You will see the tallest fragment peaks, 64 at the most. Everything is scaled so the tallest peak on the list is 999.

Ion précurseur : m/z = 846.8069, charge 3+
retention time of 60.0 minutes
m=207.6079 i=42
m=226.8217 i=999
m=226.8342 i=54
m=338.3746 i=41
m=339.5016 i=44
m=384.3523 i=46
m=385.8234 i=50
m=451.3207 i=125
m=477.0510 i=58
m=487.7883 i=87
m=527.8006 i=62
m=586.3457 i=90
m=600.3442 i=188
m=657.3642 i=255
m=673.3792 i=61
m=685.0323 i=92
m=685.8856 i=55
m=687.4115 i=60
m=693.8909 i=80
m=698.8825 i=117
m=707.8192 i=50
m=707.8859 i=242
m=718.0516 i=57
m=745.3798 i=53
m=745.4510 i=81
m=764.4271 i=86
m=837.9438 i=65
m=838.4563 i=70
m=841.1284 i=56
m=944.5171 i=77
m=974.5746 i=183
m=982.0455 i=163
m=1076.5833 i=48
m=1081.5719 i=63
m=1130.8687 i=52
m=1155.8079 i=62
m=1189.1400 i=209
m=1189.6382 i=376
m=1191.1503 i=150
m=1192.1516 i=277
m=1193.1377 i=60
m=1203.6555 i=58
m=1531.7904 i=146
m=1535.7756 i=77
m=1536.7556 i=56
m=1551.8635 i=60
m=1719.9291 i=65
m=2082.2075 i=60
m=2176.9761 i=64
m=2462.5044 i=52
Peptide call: [+304.2071]-AAESRPAPFLIHQESNVIVR
Certainty: probable, 90%
Modifications: a TMTpro tag on the N-terminus | Chemical formula: C107[13C]7H185N31[15N]2O32 | Monoisotopic mass: 2537.4039 Da | Matched intensity: 10% | Backbone bonds with an ion: 7 of 19 | Observed mass: 2537.399 Da | Order taken from the database: A1-E3, S4-R5, P6-A7, P8-I11, Q13-E14, S15-V17, I18-R20
Fragment assignments:
m=207.6079 i=42 unknown
m=226.8217 i=999 unknown
m=226.8342 i=54 unknown
m=338.3746 i=41 unknown
m=339.5016 i=44 unknown
m=384.3523 i=46 unknown
m=385.8234 i=50 unknown
m=451.3207 i=125 unknown
m=477.0510 i=58 unknown
m=487.7883 i=87 unknown
m=527.8006 i=62 unknown
m=586.3457 i=90 unknown
m=600.3442 i=188 unknown
m=657.3642 i=255 unknown
m=673.3792 i=61 unknown
m=685.0323 i=92 unknown
m=685.8856 i=55 unknown
m=687.4115 i=60 y6
m=693.8909 i=80 unknown
m=698.8825 i=117 unknown
m=707.8192 i=50 unknown
m=707.8859 i=242 unknown
m=718.0516 i=57 unknown
m=745.3798 i=53 unknown
m=745.4510 i=81 unknown
m=764.4271 i=86 unknown
m=837.9438 i=65 unknown
m=838.4563 i=70 unknown
m=841.1284 i=56 prec-NH3³⁺
m=944.5171 i=77 y8
m=974.5746 i=183 unknown
m=982.0455 i=163 y17²⁺
m=1076.5833 i=48 b17²⁺
m=1081.5719 i=63 y9
m=1130.8687 i=52 unknown
m=1155.8079 i=62 unknown
m=1189.1400 i=209 unknown
m=1189.6382 i=376 unknown
m=1191.1503 i=150 unknown
m=1192.1516 i=277 unknown
m=1193.1377 i=60 unknown
m=1203.6555 i=58 unknown
m=1531.7904 i=146 unknown
m=1535.7756 i=77 unknown
m=1536.7556 i=56 unknown
m=1551.8635 i=60 y13
m=1719.9291 i=65 y15
m=2082.2075 i=60 unknown
m=2176.9761 i=64 unknown
m=2462.5044 i=52 unknown

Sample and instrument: For digestion, trypsin was used. MS instrument: Orbitrap Fusion Lumos.